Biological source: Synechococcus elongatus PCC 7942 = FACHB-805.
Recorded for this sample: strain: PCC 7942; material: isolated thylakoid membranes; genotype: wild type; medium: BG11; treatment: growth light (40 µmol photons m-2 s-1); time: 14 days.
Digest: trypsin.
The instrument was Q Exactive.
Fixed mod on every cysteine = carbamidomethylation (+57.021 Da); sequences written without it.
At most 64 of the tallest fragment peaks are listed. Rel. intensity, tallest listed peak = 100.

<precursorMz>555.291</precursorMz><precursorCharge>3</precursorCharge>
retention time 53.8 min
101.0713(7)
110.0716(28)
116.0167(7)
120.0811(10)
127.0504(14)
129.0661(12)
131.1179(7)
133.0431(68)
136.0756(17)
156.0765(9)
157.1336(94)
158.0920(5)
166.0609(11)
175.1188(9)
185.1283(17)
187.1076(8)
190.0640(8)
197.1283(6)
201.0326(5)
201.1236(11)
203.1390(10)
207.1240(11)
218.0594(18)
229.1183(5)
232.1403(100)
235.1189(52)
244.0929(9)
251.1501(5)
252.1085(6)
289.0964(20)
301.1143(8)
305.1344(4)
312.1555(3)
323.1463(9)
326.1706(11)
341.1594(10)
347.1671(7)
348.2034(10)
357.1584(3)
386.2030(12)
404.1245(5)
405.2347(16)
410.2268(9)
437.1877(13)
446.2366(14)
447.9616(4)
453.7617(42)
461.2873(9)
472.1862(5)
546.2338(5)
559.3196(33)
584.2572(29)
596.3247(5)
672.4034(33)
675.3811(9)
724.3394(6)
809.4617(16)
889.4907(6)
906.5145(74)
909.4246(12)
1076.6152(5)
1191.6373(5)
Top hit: ALCGADGLPHLIVDGR
How sure: 99%
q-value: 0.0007
Taxon: Synechococcus sp.
Precursor neutral mass: 1662.851 Da
Peptide ends: one end was not made by the enzyme
Order taken from the database: A1-L2, C3-A5, G7-L8
Peak annotations: 101.0713 internal GA-CO | 110.0716 imm H | 129.0661 internal GA | 133.0431 imm C(cam) | 157.1336 a2 | 158.0920 y1-NH3 | 175.1188 y1 | 185.1283 b2 | 190.0640 internal CG-CO | 207.1240 internal PH-CO | 218.0594 internal CG | 232.1403 y2 | 235.1189 internal PH | 244.0929 internal GAD | 251.1501 internal HL | 289.0964 internal CGA | 301.1143 internal GADG | 347.1671 y3 | 348.2034 internal LPH | 404.1245 internal CGAD | 405.2347 y7²⁺ | 446.2366 y4 | 453.7617 y8²⁺ | 461.2873 internal LPHL | 559.3196 y5 | 596.3247 y11²⁺ | 672.4034 y6 | 675.3811 internal PHLIVD | 809.4617 y7 | 889.4907 y8-NH3 | 906.5145 y8 | 1076.6152 y10 | 1191.6373 y11